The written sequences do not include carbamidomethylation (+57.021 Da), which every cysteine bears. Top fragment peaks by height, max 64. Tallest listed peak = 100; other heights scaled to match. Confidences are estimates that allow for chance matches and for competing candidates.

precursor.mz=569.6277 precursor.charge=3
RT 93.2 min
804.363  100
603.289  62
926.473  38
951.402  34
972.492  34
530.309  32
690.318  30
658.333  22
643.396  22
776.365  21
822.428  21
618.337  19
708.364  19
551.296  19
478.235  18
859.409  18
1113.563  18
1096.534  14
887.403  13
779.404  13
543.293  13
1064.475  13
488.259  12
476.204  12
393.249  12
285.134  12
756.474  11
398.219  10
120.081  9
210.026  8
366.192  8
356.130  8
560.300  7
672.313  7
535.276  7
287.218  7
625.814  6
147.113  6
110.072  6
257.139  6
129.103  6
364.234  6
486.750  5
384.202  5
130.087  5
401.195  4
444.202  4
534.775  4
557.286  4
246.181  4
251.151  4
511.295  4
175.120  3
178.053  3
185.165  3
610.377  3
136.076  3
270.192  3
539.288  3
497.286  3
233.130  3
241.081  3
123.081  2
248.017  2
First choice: RLW(diox)DSNM(ox)LIHFVK
ID confidence: 0.90
Runners-up: nothing close
PTMs: dioxidation on W3 and oxidation on M7; Elemental formula: C77H119N21O21S; Explained intensity: 58%; Source protein: Betaine lipid synthase (BTA1, Q6DN05); Location: 448-460; Precursor neutral mass: 1705.861 Da; Order taken from the database: R1-L2
Identified fragments: 147.113 = y1; 246.181 = y2; 393.249 = y3; 530.309 = y4; 643.396 = y5; 756.474 = y6; 270.192 = b2; 488.259 = b3; 603.289 = b4; 690.318 = b5; 804.363 = b6; 951.402 = b7; 476.204 = b7 2+; 1064.475 = b8; 129.103 = y1-H2O; 130.087 = y1-NH3; 672.313 = b5-H2O; 887.403 = b7-CH4SO; 1113.563 = b9-CH4SO; 776.365 = a6; 251.151 = internal IH; 257.139 = internal HF-CO; 285.134 = internal HF; 364.234 = internal LIH; 384.202 = internal HFV; 398.219 = internal IHF; 497.286 = internal IHFV; 110.072 = immonium H; 120.081 = immonium F

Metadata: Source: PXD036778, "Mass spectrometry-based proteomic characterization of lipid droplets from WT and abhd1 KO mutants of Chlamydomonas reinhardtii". Origin (species): Chlamydomonas reinhardtii. The sample: material: isolated lipid droplets; treatment: nitrogen starvation; genotype: abhd1-1 knockout. Proteins were digested with trypsin. Acquired on Q Exactive HF.